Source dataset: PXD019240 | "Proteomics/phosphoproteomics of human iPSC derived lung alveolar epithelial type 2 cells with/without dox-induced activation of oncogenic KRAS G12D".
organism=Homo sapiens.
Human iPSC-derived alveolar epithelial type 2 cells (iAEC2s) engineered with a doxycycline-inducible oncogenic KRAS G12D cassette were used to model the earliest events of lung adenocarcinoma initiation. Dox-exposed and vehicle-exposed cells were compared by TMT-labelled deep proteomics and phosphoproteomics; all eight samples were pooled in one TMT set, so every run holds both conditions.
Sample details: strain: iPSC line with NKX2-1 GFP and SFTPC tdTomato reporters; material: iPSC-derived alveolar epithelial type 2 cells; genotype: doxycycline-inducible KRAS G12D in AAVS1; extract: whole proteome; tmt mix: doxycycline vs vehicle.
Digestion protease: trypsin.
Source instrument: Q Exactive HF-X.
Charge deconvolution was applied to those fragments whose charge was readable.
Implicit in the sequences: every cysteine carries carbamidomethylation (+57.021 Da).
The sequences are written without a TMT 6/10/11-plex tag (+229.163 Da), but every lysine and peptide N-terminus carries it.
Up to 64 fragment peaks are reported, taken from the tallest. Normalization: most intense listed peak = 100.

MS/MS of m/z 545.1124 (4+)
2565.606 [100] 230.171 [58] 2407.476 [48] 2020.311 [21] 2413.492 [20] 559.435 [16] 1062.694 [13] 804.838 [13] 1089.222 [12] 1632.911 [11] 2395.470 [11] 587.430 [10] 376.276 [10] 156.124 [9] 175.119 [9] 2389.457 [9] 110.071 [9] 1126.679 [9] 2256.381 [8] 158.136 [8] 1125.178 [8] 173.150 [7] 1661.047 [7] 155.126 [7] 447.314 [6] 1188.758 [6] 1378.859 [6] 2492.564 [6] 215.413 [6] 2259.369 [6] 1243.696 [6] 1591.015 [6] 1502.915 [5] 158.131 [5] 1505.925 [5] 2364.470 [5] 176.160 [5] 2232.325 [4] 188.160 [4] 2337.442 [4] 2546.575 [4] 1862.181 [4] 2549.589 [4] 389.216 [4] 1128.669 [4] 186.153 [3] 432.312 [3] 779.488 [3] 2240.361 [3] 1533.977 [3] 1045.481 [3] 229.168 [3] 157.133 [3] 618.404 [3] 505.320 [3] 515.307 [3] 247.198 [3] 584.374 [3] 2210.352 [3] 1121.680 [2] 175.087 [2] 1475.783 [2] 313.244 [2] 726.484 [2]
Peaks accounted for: y1 = 175.119, tag ion = 230.171, a1 = 559.435, b1 = 587.430, y4 = 726.484, prec^2 = 1089.222, y10 = 1591.015
Assignment: KPAEKPLPKPR (fairly high)
PTMs: only the fixed ones
Calculated monoisotopic mass: 2176.4231 Da
Error: -1.2 ppm
Cleavages seen: 3 of 10
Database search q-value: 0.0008
Protein match: Hepatoma-derived growth factor-related protein 2 (HDGFL2, Q7Z4V5)
Species: Homo sapiens
Stretches of unproven order: P2-L7, P8-P10